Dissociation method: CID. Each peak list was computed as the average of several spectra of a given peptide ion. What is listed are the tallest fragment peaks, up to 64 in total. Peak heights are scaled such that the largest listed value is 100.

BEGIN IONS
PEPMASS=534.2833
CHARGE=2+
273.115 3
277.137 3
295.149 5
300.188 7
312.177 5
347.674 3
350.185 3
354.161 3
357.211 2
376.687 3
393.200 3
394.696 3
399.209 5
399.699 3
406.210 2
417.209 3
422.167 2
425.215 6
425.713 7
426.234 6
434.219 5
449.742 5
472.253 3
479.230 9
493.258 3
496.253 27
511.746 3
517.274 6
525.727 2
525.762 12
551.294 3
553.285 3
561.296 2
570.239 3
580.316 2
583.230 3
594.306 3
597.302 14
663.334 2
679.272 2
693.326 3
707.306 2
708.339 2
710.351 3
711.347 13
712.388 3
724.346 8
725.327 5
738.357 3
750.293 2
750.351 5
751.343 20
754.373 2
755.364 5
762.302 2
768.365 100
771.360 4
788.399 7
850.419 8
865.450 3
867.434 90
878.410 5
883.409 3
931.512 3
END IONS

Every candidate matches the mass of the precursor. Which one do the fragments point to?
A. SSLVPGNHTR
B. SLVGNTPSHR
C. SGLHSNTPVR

Choice B (SLVGNTPSHR). Per candidate, the matched b and y ions number 0 for A, 10 for B and 0 for C.

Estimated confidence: 99%
Interpreted peaks:
m/z 273.115: internal GNT
m/z 295.149: y(2)-NH3
m/z 300.188: b(3)
m/z 312.177: y(2)
m/z 357.211: b(4)
m/z 399.209: y(3)
m/z 425.215: y(8)-H2O 2+
m/z 425.713: y(8)-NH3 2+
m/z 434.219: y(8) 2+
m/z 479.230: y(4)-NH3
m/z 496.253: y(4)
m/z 525.762: prec-NH3 2+
m/z 597.302: y(5)
m/z 693.326: y(6)-H2O
m/z 711.347: y(6)
m/z 738.357: b(8)-H2O
m/z 750.351: y(7)-H2O
m/z 751.343: y(7)-NH3
m/z 768.365: y(7)
m/z 850.419: y(8)-NH3
m/z 867.434: y(8)